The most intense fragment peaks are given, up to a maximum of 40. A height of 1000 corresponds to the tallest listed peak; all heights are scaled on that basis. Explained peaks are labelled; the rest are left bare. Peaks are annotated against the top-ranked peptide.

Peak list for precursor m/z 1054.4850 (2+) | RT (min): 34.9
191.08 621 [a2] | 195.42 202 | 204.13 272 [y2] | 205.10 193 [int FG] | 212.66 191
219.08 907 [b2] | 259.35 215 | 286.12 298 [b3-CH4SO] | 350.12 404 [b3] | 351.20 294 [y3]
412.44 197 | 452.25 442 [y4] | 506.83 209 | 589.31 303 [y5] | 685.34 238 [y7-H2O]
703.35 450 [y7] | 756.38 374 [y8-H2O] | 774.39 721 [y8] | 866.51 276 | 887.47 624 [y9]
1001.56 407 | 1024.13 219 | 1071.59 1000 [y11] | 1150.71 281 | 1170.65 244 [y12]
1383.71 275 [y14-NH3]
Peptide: M(+15.99)AMNDEETVALIAGGHTFGK [0.95]
Modified residues: oxidation on M1
Formula: C89H142N24O31S2
Calculated monoisotopic mass: 2106.9714 Da
Mass error: -7.6 ppm
Intensity explained: 78%
Bond coverage: 11 of 19
Source protein: Catalase-peroxidase (katG, A5FD11)
Precursor neutral mass: 2106.955 Da
Stretches of unproven order: M1-A2, N4-T8, A10-L11, G19-K20

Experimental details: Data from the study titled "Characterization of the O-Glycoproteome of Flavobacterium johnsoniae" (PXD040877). This one is from Flavobacterium johnsoniae UW101. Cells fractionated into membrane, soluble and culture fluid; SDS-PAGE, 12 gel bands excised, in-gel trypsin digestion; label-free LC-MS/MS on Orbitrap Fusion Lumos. The sample: strain: UW101; material: soluble fraction; extract: SDS-PAGE gel bands, trypsin digest. Peptides were produced with trypsin as the protease. The instrument was Orbitrap Fusion Lumos.